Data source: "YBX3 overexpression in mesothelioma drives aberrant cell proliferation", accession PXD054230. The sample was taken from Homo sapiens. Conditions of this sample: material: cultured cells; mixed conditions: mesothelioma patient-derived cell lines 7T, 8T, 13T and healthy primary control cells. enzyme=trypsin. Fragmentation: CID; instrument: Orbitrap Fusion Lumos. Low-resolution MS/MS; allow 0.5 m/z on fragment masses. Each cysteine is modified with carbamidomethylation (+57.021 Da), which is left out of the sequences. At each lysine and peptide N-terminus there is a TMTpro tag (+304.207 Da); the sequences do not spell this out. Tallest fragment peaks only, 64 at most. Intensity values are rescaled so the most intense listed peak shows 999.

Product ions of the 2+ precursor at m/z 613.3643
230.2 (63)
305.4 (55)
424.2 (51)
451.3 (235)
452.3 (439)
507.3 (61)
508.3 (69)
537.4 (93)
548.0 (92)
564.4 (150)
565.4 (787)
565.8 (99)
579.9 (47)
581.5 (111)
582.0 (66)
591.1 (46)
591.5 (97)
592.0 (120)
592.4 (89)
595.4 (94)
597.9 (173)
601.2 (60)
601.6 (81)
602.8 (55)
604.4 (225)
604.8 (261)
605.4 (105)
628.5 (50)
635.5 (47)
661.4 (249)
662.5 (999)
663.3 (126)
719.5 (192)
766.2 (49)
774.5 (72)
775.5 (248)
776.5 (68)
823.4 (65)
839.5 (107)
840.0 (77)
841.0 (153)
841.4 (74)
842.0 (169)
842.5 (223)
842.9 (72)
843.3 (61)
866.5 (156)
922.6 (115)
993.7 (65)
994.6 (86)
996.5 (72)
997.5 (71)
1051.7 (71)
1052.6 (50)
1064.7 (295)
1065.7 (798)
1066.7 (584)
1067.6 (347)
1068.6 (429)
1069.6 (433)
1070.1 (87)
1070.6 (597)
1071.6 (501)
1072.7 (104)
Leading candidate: MGAPGGK - about even, 60% or something unlisted - about even, 40%
Measured neutral mass: 1224.714 Da
Fragment annotation: 662.5 -> y4, 565.4 -> y3, 661.4 -> b4, 775.5 -> b6, 451.3 -> y1, 604.4 -> p-H2O 2+, 564.4 -> b3, 663.3 -> y4 isotope, 508.3 -> y2, 776.5 -> b6 isotope